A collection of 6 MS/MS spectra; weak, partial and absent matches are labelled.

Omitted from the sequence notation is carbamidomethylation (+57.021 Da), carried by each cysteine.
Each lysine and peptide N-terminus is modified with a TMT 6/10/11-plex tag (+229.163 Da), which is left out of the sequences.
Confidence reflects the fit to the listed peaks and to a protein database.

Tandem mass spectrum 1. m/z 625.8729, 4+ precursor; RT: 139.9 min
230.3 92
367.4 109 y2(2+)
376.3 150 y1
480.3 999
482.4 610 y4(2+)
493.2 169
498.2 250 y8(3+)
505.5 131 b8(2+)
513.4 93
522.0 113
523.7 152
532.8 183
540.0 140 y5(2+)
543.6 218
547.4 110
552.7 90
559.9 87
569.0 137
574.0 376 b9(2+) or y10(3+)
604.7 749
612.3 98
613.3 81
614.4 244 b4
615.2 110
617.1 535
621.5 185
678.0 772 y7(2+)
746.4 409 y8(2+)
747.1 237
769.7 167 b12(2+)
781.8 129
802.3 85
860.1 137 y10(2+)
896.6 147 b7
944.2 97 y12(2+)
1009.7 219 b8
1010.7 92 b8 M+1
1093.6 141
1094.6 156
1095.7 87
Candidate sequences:
  ISAIPANIHIYDTEKK: very high, 99%

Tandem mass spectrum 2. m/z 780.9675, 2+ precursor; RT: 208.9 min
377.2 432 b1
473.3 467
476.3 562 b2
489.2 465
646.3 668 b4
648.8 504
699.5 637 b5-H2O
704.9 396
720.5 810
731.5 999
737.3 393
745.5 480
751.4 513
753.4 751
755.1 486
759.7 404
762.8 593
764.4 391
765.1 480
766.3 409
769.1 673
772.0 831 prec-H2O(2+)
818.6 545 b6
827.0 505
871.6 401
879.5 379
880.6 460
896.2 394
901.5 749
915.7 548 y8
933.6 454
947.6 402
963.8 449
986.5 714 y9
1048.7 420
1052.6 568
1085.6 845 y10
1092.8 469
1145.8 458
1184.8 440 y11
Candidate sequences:
  FVVAATLQDVIR: moderate, 65%

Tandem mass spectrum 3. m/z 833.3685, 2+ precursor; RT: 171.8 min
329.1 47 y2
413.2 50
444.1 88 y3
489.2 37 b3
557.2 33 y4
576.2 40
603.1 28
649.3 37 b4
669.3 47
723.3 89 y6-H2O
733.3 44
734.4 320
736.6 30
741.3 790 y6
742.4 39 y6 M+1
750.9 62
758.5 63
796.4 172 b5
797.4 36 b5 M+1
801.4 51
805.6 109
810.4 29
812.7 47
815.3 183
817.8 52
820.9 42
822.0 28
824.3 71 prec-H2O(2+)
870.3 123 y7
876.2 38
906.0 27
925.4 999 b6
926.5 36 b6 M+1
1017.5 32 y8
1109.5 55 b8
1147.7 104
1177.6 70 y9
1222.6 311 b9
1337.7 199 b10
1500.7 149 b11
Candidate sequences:
  TSACFEPSLDYM(ox): very high, 99%

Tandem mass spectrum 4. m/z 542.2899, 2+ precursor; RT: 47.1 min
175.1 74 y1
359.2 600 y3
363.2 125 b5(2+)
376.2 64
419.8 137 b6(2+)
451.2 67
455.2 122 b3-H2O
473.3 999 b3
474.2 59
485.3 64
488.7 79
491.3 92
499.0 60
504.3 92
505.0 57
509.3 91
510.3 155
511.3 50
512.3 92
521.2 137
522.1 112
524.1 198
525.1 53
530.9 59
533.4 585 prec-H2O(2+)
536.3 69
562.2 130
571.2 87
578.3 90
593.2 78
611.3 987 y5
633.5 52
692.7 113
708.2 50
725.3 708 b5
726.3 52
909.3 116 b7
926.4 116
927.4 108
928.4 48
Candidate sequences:
  GADHDLAR: very high, 99%

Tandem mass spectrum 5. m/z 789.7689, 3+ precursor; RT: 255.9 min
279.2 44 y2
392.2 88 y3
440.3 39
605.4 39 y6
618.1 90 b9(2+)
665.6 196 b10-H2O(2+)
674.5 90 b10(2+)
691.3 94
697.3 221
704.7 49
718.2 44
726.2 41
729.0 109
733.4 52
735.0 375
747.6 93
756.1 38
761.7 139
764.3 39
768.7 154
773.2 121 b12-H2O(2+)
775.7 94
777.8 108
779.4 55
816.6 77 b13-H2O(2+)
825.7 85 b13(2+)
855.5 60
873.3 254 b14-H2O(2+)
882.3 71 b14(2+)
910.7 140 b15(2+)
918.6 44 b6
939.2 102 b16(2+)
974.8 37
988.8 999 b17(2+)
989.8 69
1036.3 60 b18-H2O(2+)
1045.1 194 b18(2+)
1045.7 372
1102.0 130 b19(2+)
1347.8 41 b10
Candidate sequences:
  ELLFSVDNSISQSIGGVILF: high, 90%

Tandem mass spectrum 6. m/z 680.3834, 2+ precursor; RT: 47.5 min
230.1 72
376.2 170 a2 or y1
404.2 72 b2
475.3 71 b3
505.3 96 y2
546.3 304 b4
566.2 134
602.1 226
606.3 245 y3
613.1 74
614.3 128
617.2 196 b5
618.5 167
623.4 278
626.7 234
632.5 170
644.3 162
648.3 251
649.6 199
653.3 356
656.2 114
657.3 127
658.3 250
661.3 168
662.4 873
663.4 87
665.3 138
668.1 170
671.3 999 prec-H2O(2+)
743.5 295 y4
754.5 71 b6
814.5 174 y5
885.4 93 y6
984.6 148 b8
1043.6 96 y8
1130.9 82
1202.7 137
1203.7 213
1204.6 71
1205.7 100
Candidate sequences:
  SSAAAHTEK: very high, 99%

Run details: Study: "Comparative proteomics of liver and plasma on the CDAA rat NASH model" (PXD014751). Source species: Rattus norvegicus. Sample conditions: strain: Han Wistar (RjHan:WI); time: 12 weeks on diet; diet: CDAA and CSAA animals mixed in one TMT plex. The proteins had been digested by trypsin. Mass spectrometer Orbitrap Fusion Lumos, fragmentation CID. Low-resolution MS/MS; allow 0.5 m/z on fragment masses.